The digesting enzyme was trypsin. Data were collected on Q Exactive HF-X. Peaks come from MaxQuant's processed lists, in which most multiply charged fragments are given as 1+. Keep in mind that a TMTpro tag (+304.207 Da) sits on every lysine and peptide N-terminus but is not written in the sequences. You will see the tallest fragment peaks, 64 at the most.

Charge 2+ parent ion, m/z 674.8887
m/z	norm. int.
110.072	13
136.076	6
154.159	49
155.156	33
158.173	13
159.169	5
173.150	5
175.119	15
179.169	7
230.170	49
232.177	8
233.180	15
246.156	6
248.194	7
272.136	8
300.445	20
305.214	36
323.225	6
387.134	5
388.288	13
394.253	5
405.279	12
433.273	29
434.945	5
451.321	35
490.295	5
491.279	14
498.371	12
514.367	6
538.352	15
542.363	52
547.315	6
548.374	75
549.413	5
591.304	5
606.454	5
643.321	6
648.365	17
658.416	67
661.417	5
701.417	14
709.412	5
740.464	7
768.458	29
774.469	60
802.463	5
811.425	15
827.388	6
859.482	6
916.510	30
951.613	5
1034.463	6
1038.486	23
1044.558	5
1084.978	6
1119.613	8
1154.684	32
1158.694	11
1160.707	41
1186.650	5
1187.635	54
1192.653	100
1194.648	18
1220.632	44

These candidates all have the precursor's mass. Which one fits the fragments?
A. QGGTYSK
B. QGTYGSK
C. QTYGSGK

The answer is QGGTYSK, option A.

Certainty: confident, 99%
Identified fragments:
136.08,imm(Y)
305.21,tag ion
405.28,a1
433.27,b1
451.32,y1
490.30,b2
538.35,y2
547.32,b3
648.37,b4
701.42,y3
802.46,y4
811.43,b5
859.48,y5
916.51,y6